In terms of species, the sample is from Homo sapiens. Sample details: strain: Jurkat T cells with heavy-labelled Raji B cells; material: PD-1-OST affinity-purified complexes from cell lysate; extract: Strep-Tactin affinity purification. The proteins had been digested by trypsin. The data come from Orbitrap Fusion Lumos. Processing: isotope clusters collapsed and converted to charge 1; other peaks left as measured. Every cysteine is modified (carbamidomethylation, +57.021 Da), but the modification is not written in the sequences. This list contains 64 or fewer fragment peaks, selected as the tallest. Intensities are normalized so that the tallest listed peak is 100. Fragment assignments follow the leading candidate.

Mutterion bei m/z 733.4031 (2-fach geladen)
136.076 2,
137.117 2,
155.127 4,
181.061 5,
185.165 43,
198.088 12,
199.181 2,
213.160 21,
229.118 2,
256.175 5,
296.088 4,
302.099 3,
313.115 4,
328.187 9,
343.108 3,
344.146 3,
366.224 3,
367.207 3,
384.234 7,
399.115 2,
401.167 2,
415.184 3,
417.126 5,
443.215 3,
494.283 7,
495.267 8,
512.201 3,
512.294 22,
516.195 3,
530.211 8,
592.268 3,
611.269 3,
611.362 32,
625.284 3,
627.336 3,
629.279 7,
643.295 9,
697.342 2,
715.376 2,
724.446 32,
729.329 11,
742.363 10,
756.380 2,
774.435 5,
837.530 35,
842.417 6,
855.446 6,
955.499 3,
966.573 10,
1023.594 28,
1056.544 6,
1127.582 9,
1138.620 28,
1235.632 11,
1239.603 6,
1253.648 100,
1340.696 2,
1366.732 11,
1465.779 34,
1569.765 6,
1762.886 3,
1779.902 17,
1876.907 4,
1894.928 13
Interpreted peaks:
137.117: y1-H2O
155.127: y1
185.165: a2
213.160: b2
229.118: LD internal
256.175: y2
302.099: DGE internal
328.187: b3
344.146: LDD internal
366.224: y3-H2O
367.207: y3-NH3
384.234: y3
401.167: LDDG internal
415.184: DGEL internal
417.126: DDGE internal
443.215: b4
494.283: y4-H2O
495.267: y4-NH3
512.294: y4
611.269: b6-H2O
611.362: y5
629.279: b6
724.446: y6
742.363: b7
837.530: y7
855.446: b8
966.573: y8
1023.594: y9
1138.620: y10
1235.632: y11-H2O
1253.648: y11
1366.732: y12
Ranking:
1) VLDDGELLVQQTK[Label:13C(6)15N(2)], firm
Chemical formula: C57[13C]6H108N14[15N]2O23
Calculated monoisotopic mass: 1464.7915 Da
Matched intensity: 70%
Cleavages seen: 12 of 12
From protein: Vesicle-fusing ATPase (NSF, P46459)